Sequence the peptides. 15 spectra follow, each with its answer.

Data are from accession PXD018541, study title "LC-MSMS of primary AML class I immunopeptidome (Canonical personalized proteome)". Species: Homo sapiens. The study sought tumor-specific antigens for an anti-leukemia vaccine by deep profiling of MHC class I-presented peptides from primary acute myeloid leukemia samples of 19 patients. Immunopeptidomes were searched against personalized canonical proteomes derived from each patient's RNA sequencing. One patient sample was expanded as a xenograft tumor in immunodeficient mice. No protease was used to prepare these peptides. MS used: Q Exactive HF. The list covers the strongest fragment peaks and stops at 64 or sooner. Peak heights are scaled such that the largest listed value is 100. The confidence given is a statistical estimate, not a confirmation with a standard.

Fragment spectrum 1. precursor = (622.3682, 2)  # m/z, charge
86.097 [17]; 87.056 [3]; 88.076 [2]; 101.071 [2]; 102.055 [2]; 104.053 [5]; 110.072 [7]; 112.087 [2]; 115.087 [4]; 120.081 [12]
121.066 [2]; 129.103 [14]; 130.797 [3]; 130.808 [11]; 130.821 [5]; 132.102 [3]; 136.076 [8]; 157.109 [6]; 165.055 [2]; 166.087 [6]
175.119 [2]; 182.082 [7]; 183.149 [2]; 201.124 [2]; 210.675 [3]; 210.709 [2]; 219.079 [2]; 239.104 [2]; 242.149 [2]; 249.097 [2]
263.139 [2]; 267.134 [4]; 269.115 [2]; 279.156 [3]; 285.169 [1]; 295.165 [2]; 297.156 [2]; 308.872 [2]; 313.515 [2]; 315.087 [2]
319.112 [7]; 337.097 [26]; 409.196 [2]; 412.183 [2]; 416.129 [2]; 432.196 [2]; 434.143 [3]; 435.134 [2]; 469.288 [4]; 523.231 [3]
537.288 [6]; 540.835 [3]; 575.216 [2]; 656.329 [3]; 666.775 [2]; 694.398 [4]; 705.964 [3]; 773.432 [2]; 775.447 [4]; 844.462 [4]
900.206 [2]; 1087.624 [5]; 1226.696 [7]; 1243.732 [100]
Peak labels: y1+ +Y (182.082); y2+ +L (295.165); y6+ (775.447); y9+ +QAL (1087.624); b2+ +RQ (285.169); b4+ +AL (469.288); b6+ +PQ (694.398); precursor+ (1243.732); immonium L/I (86.097); immonium Q (101.071); immonium R-NH3 (112.087); immonium Y (136.076)
Peptide: RQALPQVRLY (fairly high)
Mods: none | Molecular formula: C56H94N18O14 | Source protein: Copine-1 (CPNE1, Q99829) | Position in protein: 377-386

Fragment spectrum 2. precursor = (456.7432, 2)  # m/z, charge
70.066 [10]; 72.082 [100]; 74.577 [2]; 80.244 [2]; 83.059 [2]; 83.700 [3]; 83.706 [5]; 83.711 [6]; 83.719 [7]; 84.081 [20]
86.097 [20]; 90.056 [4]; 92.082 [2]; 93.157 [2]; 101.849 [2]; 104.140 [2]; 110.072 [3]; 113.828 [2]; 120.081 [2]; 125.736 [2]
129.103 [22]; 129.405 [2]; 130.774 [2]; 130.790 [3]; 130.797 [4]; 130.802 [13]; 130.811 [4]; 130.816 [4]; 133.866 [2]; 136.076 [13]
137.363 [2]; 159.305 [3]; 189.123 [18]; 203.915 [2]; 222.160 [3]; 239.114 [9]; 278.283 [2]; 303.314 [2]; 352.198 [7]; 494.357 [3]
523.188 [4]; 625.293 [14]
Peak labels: y1+ +A (90.056); y2+ +V (189.123); b2+ +TH (239.114); b3+ +I (352.198); b6+ +SDA (625.293); immonium V (72.082); immonium L/I (86.097); immonium H (110.072)
Peptide: THISDAVVA (fairly high)
Mods: none | Molecular formula: C39H65N11O14 | Source protein: Centrosome-associated protein 350 (CEP350, Q5VT06) | Position in protein: 1461-1469

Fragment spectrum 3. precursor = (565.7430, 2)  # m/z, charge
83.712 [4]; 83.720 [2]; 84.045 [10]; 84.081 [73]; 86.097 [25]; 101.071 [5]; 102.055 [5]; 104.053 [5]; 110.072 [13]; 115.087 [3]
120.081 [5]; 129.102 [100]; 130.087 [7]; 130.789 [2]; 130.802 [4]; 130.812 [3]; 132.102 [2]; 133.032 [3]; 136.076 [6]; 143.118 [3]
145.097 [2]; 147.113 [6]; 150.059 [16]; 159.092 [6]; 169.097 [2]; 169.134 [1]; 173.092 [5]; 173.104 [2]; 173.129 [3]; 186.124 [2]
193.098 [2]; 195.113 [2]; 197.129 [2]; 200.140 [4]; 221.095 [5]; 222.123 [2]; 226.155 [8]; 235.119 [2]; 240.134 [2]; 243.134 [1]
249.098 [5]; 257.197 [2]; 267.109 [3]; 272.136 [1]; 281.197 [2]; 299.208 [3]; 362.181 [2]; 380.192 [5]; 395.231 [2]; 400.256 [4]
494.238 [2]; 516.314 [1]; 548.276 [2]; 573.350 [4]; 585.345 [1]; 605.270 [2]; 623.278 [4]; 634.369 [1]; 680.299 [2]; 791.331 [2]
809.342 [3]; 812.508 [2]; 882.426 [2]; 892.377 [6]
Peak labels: y1+ +M (150.059); y2+ +A (221.095); b2+ +EH (267.109); b3+ +I (380.192); b4+ +N (494.238); b5+ +E (623.278); b6+ +G (680.299); b7+ +E (809.342); b2-H2O+ (249.098); b3-H2O+ (362.181); b5-H2O+ (605.270); b7-H2O+ (791.331); b8-H2O+ (892.377); a1+ (102.055); immonium E-H2O (84.045); immonium L/I (86.097); immonium M (104.053); immonium H (110.072)
Peptide: EHINEGETAM (high)
Mods: none | Molecular formula: C45H71N13O19S | Source protein: Basigin (BSG, P35613) | Position in protein: 230-239

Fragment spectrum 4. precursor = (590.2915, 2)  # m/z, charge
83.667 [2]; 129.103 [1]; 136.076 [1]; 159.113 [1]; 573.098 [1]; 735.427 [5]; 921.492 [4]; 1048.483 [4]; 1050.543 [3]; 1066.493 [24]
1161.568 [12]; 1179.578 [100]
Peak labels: y5+ (735.427); y7+ +AD (921.492); y8+ +E (1050.543); b8+ (1048.483); precursor+ (1179.578); immonium Y (136.076)
Peptide: EEADRYQRL (fairly high)
Mods: none | Molecular formula: C49H78N16O18 | Source protein: Structural maintenance of chromosomes protein 1A (SMC1A, Q14683) | Position in protein: 204-212

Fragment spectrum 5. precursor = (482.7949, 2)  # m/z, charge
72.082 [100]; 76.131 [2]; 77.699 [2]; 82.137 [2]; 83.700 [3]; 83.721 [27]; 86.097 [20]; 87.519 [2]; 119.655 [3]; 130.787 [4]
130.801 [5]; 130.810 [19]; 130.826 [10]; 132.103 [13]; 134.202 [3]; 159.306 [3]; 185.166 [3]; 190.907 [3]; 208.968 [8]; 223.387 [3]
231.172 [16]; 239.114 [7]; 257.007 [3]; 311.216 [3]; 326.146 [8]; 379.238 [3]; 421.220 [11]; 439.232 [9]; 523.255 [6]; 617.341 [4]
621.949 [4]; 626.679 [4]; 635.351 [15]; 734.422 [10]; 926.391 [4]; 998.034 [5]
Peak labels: y1+ +I (132.103); y2+ +V (231.172); b2+ +TH (239.114); b3+ +S (326.146); b4+ +L (439.232); b6+ +PV (635.351); b7+ +V (734.422); b4-H2O+ (421.220); b6-H2O+ (617.341); immonium V (72.082); immonium L/I (86.097)
Peptide: THSLPVVVI (high)
Mods: none | Molecular formula: C45H77N11O12 | Source protein: Signal transducer and activator of transcription 3 (STAT3, P40763) | Position in protein: 456-464

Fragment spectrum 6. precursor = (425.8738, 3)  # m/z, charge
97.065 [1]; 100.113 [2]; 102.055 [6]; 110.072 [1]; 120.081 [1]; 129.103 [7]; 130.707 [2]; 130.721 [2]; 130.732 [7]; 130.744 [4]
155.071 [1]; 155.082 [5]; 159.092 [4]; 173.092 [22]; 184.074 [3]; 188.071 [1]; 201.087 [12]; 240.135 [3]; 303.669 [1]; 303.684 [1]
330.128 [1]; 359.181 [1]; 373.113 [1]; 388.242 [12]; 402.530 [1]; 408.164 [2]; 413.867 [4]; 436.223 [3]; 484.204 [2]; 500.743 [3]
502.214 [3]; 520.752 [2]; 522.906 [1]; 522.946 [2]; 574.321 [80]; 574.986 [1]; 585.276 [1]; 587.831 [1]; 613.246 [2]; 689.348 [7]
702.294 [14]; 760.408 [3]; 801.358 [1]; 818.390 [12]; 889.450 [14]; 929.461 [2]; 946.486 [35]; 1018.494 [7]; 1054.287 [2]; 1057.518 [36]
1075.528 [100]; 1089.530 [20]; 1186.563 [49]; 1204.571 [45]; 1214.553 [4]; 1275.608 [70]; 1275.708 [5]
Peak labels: y4+ (574.321); y5+ +D (689.348); y6+ +E (818.390); y7+ +K (946.486); y8+ +E (1075.528); y8+++ (359.181); y9+ +E (1204.571); b2+ +AE (201.087); b3+ +E (330.128); b6+ +KED (702.294); y6-NH3+ (801.358); y7-NH3+ (929.461); y8-H2O+ (1057.518); y9-H2O+ (1186.563); a2+ (173.092); precursor+ (1275.608); int. EKED (502.214); immonium E (102.055); immonium W (159.092)
Peptide: AEEKEDGRRW (high)
Mods: none | Molecular formula: C53H82N18O19 | Source protein: BCL2/adenovirus E1B 19 kDa protein-interacting protein 2 (BNIP2, Q12982) | Position in protein: 121-130

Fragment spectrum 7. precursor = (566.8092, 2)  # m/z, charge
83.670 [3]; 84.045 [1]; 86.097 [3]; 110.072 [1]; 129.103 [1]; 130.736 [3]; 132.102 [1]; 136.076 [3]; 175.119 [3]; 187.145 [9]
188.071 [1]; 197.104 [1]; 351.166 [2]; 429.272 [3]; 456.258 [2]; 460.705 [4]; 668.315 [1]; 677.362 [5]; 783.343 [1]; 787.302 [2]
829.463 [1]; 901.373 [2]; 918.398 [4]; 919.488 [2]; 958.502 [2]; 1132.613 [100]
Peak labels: y1+ +R (175.119); y5+ (677.362); y7+ +LE (919.488); b4+ (456.258); b7+ +PLY (829.463); b8+ +E (958.502); b2-NH3+ (197.104); precursor+ (1132.613); immonium E-H2O (84.045); immonium L/I (86.097); immonium Y (136.076)
Peptide: GRLEPLYER (fairly high)
Mods: none | Molecular formula: C50H81N15O15 | Source protein: CCAAT/enhancer-binding protein alpha (CEBPA, P49715) | Position in protein: 141-149

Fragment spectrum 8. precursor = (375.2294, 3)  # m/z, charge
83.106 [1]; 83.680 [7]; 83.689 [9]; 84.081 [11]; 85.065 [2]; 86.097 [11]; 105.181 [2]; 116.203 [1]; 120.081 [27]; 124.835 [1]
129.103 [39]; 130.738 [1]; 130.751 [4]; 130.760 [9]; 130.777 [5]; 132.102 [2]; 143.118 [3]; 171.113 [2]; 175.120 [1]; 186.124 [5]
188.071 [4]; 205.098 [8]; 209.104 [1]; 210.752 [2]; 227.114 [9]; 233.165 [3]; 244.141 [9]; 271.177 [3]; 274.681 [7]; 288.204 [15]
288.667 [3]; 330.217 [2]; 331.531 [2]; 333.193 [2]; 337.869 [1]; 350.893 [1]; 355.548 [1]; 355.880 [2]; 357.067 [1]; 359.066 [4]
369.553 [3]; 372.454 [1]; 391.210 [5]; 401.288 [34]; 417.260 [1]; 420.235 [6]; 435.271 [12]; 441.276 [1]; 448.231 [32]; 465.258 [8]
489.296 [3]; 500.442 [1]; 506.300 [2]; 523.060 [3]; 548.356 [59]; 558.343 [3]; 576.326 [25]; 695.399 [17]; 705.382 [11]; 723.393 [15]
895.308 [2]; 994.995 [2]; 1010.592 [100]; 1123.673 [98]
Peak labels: y1+ +I (132.102); y2+ +R (288.204); y3+ +I (401.288); y4+ +F (548.356); y4++ (274.681); b2+ +SR (244.141); b3+ +F (391.210); b4+ +G (448.231); b5+ +K (576.326); b5++ (288.667); b6+ +F (723.393); y2-NH3+ (271.177); y5-NH3++ (330.217); b2-NH3+ (227.114); b6-H2O+ (705.382); a4+ (420.235); a6+ (695.399); precursor-NH3+++ (369.553); precursor+ (1123.673); int. GK (186.124); int. FG (205.098); int. FGK (333.193); int. FIR (417.260); int. RFGK (489.296); immonium K-NH3 (84.081); immonium L/I (86.097); immonium F (120.081)
Peptide: SRFGKFIRI (high)
Mods: none | Molecular formula: C53H86N16O11

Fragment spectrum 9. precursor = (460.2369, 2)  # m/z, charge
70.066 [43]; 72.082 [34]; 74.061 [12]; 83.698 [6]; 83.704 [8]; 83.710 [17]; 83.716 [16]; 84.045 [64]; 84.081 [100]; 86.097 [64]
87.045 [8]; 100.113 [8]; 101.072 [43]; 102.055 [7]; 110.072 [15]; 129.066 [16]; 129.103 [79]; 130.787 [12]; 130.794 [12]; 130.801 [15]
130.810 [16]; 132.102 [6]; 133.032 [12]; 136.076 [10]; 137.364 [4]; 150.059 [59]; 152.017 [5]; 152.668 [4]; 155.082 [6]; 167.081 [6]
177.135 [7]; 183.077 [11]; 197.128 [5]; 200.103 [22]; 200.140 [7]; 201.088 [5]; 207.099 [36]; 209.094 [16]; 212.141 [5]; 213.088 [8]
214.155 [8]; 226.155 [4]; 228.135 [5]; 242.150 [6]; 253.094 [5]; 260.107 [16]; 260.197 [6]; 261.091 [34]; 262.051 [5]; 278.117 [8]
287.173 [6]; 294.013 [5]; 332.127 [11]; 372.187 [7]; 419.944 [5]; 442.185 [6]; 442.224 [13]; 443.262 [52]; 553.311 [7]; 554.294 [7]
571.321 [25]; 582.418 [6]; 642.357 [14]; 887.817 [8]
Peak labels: y1+ +M (150.059); y2+ +Q (278.117); b2+ +KA (200.140); b3+ +S (287.173); b5+ +GV (443.262); b6+ +Q (571.321); b7+ +A (642.357); y2-H2O+ (260.107); y2-NH3+ (261.091); y3-NH3+ (332.127); b6-H2O+ (553.311); b6-NH3+ (554.294); int. SGVQ (372.187); immonium V (72.082); immonium Q-NH3 (84.045); immonium K-NH3 (84.081); immonium Q (101.072)
Peptide: KASGVQAQM (high)
Mods: none | Molecular formula: C37H66N12O13S

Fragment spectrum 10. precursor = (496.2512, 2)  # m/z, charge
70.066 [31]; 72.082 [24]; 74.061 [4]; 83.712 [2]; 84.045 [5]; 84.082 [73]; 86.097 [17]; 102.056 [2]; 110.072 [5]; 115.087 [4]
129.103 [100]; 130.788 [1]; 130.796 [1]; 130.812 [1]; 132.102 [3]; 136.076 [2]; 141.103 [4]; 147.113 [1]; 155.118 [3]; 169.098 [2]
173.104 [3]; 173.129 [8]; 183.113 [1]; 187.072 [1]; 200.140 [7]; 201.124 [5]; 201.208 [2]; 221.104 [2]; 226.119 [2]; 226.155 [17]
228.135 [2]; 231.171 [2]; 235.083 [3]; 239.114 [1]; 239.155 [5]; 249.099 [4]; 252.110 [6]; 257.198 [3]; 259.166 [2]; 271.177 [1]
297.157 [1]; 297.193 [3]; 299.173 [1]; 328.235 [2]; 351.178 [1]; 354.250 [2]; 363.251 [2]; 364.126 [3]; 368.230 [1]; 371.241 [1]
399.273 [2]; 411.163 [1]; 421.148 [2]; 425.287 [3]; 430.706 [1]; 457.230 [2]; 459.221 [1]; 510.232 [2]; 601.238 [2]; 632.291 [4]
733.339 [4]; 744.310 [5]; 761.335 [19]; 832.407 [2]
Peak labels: y1+ +L (132.102); y2+ +V (231.171); b2+ +NH (252.110); b3+ +V (351.178); b6+ +SHG (632.291); b7+ +E (761.335); b8++ +V (430.706); b2-NH3+ (235.083); b7-NH3+ (744.310); a7+ (733.339); int. SHGE (411.163); immonium V (72.082); immonium E-H2O (84.045); immonium L/I (86.097); immonium E (102.056); immonium H (110.072)
Peptide: NHVSHGEVL (high)
Mods: none | Molecular formula: C42H66N14O14 | Source protein: Elongator complex protein 1 (ELP1, O95163) | Position in protein: 680-688

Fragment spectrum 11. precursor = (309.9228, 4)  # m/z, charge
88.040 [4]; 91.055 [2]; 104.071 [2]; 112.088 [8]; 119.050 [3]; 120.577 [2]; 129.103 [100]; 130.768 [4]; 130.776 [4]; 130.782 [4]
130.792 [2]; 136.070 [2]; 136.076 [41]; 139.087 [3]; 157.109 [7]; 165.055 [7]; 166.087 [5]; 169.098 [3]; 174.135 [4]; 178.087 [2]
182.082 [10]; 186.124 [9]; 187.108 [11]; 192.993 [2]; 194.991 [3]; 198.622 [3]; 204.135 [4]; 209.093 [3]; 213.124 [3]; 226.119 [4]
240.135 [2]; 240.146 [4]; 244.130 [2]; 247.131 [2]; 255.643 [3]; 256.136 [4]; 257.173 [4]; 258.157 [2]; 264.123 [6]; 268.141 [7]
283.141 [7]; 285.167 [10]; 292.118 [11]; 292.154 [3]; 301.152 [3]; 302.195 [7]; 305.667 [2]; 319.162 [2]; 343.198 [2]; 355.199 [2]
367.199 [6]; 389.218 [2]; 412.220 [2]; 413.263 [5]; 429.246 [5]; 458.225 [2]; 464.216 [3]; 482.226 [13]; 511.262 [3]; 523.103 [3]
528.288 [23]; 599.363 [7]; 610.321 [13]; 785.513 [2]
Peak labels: y1+ +Y (182.082); y3+ +GK (367.199); y4+ +D (482.226); y5+ +K (610.321); y5++ (305.667); y6++ +V (355.199); b2+ +RQ (285.167); b3+ +K (413.263); b4+ +D (528.288); y4-H2O+ (464.216); b2-NH3+ (268.141); b3-NH3++ (198.622); b4-NH3+ (511.262); b4-H2O++ (255.643); b4-NH3++ (256.136); a2+ (257.173); int. KDG (301.152); int. KDV (343.198); int. KDGK (429.246); int. DVKD (458.225); immonium D (88.040); immonium R-NH3 (112.088); immonium Y (136.076)
Peptide: RQKDVKDGKY (high)
Mods: none | Molecular formula: C53H89N17O17 | Source protein: Small ribosomal subunit protein uS13 (RPS18, P62269) | Position in protein: 86-95

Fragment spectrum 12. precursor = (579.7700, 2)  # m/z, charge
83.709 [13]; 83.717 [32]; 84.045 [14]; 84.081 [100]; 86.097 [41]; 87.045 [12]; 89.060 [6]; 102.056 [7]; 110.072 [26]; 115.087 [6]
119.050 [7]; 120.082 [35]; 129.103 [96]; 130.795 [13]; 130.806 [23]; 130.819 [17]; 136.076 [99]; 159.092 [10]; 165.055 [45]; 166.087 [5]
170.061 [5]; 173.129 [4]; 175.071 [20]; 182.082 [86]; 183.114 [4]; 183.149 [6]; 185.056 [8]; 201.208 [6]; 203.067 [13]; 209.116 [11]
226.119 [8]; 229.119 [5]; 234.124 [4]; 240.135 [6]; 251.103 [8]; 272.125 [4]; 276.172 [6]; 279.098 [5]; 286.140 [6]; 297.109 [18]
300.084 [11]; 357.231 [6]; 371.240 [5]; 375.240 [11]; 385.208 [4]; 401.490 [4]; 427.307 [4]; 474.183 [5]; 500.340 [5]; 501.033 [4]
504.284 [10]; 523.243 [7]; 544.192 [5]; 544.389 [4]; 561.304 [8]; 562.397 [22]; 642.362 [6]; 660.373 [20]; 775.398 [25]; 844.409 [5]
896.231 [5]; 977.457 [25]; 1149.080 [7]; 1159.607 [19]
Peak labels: y1+ +Y (182.082); y2+ +D (297.109); b2+ +KF (276.172); b3+ +V (375.240); b4+ +E (504.284); b5+ +G (561.304); b6+ +V (660.373); b7+ +D (775.398); b9+ +SD (977.457); y2-H2O+ (279.098); b3-H2O+ (357.231); b6-H2O+ (642.362); int. GVD (272.125); int. VEG (286.140); int. VEGV (385.208); immonium E-H2O (84.045); immonium K-NH3 (84.081); immonium E (102.056); immonium F (120.082); immonium Y (136.076)
Peptide: KFVEGVDSDY (high)
Mods: none | Molecular formula: C52H75N11O19 | Source protein: CCR4-NOT transcription complex subunit 2 (CNOT2, Q9NZN8) | Position in protein: 28-37

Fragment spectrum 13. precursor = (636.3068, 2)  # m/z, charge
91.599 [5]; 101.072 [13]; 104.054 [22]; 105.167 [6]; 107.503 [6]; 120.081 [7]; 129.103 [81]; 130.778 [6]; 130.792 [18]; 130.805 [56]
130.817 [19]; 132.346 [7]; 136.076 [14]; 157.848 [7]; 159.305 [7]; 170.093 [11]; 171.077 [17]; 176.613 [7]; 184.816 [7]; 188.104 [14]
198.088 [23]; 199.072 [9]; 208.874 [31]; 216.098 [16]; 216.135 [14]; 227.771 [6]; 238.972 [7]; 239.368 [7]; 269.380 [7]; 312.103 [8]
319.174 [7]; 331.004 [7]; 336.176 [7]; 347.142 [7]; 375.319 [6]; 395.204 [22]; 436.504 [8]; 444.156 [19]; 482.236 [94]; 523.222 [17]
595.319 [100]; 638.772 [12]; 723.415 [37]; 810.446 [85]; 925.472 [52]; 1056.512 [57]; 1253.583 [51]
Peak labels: y3+ +GRY (395.204); y4+ +S (482.236); y5+ +L (595.319); y6+ +K (723.415); y7+ +S (810.446); y8+ +D (925.472); y9+ +M (1056.512); b2+ +QS (216.098); b3+ +M (347.142); b2-H2O+ (198.088); b2-NH3+ (199.072); b4-H2O+ (444.156); a1+ (101.072); a2+ (188.104); int. SK (216.135); immonium M (104.054); immonium Y (136.076)
Peptide: QSMDSKLSGRY (high)
Mods: none | Molecular formula: C52H86N16O19S | Source protein: Small acidic protein (SMAP, O00193) | Position in protein: 86-96

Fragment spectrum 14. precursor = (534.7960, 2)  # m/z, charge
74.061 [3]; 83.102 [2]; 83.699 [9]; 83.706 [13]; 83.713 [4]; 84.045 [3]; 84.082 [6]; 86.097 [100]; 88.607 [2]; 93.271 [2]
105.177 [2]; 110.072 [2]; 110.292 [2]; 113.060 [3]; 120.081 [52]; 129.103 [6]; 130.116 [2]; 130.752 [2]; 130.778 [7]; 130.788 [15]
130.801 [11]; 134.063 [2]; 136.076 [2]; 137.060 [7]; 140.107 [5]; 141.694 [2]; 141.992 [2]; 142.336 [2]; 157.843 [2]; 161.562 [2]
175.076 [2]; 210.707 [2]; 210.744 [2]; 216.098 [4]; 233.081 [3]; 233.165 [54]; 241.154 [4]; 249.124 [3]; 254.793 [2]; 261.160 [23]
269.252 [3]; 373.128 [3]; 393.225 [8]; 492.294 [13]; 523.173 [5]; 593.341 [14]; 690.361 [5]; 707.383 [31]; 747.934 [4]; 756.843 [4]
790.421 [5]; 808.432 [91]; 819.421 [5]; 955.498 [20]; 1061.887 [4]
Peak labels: y3+ +ARF (393.225); y4+ +V (492.294); y5+ +T (593.341); y6+ +N (707.383); y7+ +T (808.432); y8+ +F (955.498); b2+ +IF (261.160); y6-NH3+ (690.361); y7-H2O+ (790.421); a2+ (233.165); int. TN (216.098); int. FT (249.124); immonium T (74.061); immonium L/I (86.097); immonium F (120.081)
Peptide: IFTNTVARF (high)
Mods: none | Molecular formula: C50H77N13O13 | Source protein: A-kinase anchor protein 11 (AKAP11, Q9UKA4) | Position in protein: 638-646

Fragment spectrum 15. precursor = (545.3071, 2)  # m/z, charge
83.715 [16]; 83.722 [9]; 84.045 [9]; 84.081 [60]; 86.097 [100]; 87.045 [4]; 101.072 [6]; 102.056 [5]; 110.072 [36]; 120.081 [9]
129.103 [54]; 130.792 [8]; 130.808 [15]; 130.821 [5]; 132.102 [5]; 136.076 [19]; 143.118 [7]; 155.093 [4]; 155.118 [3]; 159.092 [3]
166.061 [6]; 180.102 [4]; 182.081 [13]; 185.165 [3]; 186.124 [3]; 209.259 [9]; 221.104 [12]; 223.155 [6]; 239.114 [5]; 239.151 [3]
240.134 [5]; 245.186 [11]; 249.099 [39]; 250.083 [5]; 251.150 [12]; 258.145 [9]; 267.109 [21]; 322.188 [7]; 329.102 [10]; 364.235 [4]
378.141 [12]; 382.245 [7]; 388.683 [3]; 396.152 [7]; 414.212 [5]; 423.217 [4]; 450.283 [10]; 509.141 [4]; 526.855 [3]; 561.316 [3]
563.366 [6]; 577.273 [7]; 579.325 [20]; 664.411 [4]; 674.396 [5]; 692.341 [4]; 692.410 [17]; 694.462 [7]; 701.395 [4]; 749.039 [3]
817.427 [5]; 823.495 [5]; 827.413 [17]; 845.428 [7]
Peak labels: y1+ +L (132.102); y2+ +I (245.186); y3+ +H (382.245); y6+ +KAL (694.462); b2+ +EH (267.109); b3+ +E (396.152); b7+ (845.428); b7++ (423.217); y3-H2O+ (364.235); b2-H2O+ (249.099); b3-H2O+ (378.141); b5-H2O+ (577.273); b7-H2O+ (827.413); b7-H2O++ (414.212); a1+ (102.056); a2+ (239.114); a7+ (817.427); int. LH-CO (223.155); int. EK-H2O (240.134); int. LH (251.150); int. EK (258.145); int. ALH (322.188); int. KALH (450.283); immonium E-H2O (84.045); immonium K-NH3 (84.081); immonium L/I (86.097); immonium H (110.072)
Peptide: EHEKALHIL (high)
Mods: none | Molecular formula: C49H80N14O14 | Source protein: Transforming growth factor-beta receptor-associated protein 1 (TGFBRAP1, Q8WUH2) | Position in protein: 678-686